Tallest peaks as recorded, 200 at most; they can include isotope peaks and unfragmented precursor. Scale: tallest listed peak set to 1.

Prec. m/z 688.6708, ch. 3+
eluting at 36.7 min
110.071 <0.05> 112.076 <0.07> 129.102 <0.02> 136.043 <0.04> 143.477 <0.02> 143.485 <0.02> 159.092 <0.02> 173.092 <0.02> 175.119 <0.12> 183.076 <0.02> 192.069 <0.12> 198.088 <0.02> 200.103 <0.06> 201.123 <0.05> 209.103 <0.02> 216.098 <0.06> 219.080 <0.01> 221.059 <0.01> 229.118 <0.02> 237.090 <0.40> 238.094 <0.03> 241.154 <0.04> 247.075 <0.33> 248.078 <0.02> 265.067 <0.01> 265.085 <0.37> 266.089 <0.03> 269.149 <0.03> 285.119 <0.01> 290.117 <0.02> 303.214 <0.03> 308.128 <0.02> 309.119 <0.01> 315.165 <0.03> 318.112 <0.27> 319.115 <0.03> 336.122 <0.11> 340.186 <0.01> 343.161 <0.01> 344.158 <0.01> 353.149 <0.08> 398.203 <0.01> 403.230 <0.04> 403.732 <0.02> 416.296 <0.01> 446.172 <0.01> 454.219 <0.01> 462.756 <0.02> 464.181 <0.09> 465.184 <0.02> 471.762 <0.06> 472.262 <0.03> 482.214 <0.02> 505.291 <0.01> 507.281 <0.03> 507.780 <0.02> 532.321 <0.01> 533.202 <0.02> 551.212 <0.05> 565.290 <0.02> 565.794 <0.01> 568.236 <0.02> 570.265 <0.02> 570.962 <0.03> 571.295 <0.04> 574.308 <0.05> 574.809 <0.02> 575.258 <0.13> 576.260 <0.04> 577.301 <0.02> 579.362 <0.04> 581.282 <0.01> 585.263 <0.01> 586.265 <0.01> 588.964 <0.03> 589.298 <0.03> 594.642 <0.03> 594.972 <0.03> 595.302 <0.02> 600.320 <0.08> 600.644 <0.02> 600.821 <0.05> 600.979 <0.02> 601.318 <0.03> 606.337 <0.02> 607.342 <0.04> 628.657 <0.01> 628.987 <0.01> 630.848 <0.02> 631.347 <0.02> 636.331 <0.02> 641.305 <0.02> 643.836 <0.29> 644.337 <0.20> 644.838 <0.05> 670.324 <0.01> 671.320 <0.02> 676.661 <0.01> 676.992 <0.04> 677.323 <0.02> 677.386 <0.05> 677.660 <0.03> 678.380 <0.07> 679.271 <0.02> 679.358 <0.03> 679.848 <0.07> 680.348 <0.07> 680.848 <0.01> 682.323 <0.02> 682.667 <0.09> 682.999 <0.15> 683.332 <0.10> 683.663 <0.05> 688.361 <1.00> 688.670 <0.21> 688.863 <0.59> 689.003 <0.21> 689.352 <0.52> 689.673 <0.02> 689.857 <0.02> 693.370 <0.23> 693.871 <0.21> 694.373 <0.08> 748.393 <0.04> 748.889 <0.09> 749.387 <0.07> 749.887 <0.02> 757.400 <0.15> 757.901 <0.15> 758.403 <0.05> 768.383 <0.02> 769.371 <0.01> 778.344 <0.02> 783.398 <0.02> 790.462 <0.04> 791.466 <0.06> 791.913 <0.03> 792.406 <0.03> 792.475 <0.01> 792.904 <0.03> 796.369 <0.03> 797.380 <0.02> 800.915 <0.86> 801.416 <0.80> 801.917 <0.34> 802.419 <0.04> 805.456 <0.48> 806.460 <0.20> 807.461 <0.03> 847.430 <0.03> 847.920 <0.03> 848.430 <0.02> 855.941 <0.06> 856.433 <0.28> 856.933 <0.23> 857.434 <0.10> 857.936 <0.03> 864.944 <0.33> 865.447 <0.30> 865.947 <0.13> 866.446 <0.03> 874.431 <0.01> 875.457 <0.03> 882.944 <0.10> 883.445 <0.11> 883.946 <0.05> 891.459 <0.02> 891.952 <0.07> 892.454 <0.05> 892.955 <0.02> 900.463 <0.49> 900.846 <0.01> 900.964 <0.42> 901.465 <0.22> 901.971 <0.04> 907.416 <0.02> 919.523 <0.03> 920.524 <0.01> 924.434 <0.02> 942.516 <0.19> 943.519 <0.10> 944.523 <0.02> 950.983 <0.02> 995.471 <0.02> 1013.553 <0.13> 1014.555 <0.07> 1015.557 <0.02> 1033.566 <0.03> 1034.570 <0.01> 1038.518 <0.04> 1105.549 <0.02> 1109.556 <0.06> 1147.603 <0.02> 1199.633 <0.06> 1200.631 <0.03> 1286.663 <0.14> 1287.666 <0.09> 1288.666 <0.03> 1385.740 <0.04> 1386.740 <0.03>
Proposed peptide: M(diox)TAQSQVSWAHPEYIKR (fairly confident)
Modified residues: dioxidation on M1; Theoretical neutral mass: 2062.9895 Da; Error: +0.5 ppm; Share of listed intensity explained: 71%; Bond coverage: 15 of 16; Measured neutral mass: 2062.991 Da; Order not shown by the fragments: P12-E13
Peaks accounted for: 175.12: y1; 303.21: y2; 416.30: y3; 579.36: y4; 805.46: y6; 403.23: y6^2; 942.52: y7; 471.76: y7^2; 1013.55: y8; 507.28: y8^2; 1199.63: y9; 600.32: y9^2; 1286.66: y10; 643.84: y10^2; 1385.74: y11; 693.37: y11^2; 757.40: y12^2; 800.92: y13^2; 864.94: y14^2; 900.46: y15^2; 600.64: y15^3; 950.98: y16^2; 265.09: b2; 336.12: b3; 464.18: b4; 551.21: b5; 679.27: b6; 778.34: b7; 462.76: y7-18^2; 748.39: y12-18^2; 748.89: y12-17^2; 791.91: y13-18^2; 855.94: y14-18^2; 856.43: y14-17^2; 891.46: y15-18^2; 891.95: y15-17^2; 247.08: b2-18; 318.11: b3-18; 446.17: b4-18; 533.20: b5-18; 136.04: a1; 237.09: a2; 308.13: a3; 682.67: precursor-18^3; 683.00: precursor-17^3; 688.67: precursor^3; 173.09: internal TA; 198.09: internal QS-18; 200.10: internal AQ; 209.10: internal AH; 216.10: internal QS; 315.17: internal SQV; 344.16: internal QSQ; 482.21: internal SWAH; 631.35: internal PEYIK; 110.07: imm H; 159.09: imm W; 238.09: a2 13C; 248.08: b2-18 13C; 266.09: b2 13C; 319.12: b3-18 13C; 403.73: y6^2 13C; 465.18: b4 13C; 472.26: y7^2 13C; 507.78: y8^2 13C; 600.82: y9^2 13C; 600.98: y15^3 13C; 601.32: y15^3 13C2; 644.34: y10^2 13C; 644.84: y10^2 13C2; 683.33: precursor-17^3 13C; 683.66: precursor-17^3 13C2; 689.00: precursor^3 13C; 693.87: y11^2 13C; 694.37: y11^2 13C2; 749.39: y12-17^2 13C; 749.89: y12-17^2 13C2; 757.90: y12^2 13C; 758.40: y12^2 13C2; 801.42: y13^2 13C; 801.92: y13^2 13C2; 802.42: y13^2 13C3; 806.46: y6 13C; 807.46: y6 13C2; 856.93: y14-17^2 13C; 857.43: y14-17^2 13C2; 857.94: y14-17^2 13C3; 865.45: y14^2 13C; 865.95: y14^2 13C2; 866.45: y14^2 13C3; 892.45: y15-17^2 13C; 892.96: y15-17^2 13C2; 900.96: y15^2 13C; 901.47: y15^2 13C2; 901.97: y15^2 13C3; 943.52: y7 13C; 944.52: y7 13C2; 1014.56: y8 13C; 1015.56: y8 13C2; 1200.63: y9 13C; 1287.67: y10 13C; 1288.67: y10 13C2; 1386.74: y11 13C

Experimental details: The sample material stems from Caenorhabditis elegans. Recorded for this sample: treatment: BS3 cross-linking; dose: 0.5 mM BS3; extract: in-gel trypsin digest of cross-linked bands. The sample was digested using trypsin. Mass spectrometer used: Orbitrap Ascend.